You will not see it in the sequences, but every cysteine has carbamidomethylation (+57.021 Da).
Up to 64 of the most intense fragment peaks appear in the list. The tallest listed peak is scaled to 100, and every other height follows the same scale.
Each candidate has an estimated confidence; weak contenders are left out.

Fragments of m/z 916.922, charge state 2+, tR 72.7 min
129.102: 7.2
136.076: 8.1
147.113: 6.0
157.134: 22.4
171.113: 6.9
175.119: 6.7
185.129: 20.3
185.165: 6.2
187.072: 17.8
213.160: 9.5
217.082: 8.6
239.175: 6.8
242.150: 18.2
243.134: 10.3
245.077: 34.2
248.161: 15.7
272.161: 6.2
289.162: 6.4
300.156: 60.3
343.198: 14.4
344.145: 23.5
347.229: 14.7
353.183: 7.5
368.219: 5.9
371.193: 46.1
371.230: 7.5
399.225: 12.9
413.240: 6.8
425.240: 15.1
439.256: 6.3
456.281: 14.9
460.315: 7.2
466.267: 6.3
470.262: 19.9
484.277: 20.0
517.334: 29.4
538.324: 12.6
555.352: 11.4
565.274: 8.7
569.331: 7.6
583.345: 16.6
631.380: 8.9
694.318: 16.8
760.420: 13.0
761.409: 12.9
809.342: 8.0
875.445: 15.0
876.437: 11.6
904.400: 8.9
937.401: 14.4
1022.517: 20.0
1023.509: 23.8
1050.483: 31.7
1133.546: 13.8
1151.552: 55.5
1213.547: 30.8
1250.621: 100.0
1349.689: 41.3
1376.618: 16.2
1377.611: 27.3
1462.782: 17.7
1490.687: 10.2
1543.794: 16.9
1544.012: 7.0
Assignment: DEVLYYIQDEFENR
Match confidence: confident
Matched intensity: 19%
Cleavages seen: 11 of 13
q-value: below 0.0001
From protein: HD domain-containing protein (FUT82_11320, A0A0B7GQB0)
Protein positions: 297-310
Assignments: 136.076 (Imm-Y) | 175.119 (y1) | 217.082 (a2) | 245.077 (b2) | 289.162 (y2) | 344.145 (b3) | 565.274 (y4) | 694.318 (y5) | 809.342 (y6) | 937.401 (y7) | 1050.483 (y8) | 1213.547 (y9) | 1376.618 (y10)

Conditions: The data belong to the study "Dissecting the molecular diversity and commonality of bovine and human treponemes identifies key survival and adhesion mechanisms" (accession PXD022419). Sample conditions: organism: Treponema phagedenis; material: cell pellet. Proteins were digested with trypsin. These spectra were measured on Q Exactive.